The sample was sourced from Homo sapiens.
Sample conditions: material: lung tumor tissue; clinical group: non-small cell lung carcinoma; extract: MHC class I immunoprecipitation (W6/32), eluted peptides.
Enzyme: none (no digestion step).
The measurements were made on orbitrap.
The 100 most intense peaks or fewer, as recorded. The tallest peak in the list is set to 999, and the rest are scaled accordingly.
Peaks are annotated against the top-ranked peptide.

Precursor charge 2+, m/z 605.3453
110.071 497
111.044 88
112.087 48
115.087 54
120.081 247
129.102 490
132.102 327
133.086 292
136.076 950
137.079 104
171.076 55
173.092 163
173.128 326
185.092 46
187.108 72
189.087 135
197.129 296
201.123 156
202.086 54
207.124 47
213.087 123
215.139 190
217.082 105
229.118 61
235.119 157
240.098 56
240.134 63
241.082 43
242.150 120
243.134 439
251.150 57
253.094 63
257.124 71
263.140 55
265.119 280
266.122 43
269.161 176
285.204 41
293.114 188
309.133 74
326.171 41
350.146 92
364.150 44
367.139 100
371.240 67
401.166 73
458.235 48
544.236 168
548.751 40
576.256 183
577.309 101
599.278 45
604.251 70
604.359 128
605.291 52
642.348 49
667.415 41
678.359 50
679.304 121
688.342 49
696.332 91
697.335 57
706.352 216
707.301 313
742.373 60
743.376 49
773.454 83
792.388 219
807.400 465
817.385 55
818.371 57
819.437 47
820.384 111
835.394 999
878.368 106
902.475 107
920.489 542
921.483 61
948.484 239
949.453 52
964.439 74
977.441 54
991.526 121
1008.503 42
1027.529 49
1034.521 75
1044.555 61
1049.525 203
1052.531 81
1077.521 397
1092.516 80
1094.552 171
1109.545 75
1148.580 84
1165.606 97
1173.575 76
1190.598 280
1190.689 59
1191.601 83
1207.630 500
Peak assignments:
y1 +L: 132.10
y2 +H: 269.16
y6: 667.42
b2 +IE: 243.13
b6: 642.35
y2-H2O: 251.15
b5-H2O^2: 263.14
a2: 215.14
H immonium: 110.07
Sequences that fit:
1. IEDGKVVTVHL: 55%
Observed mass: 1208.676 Da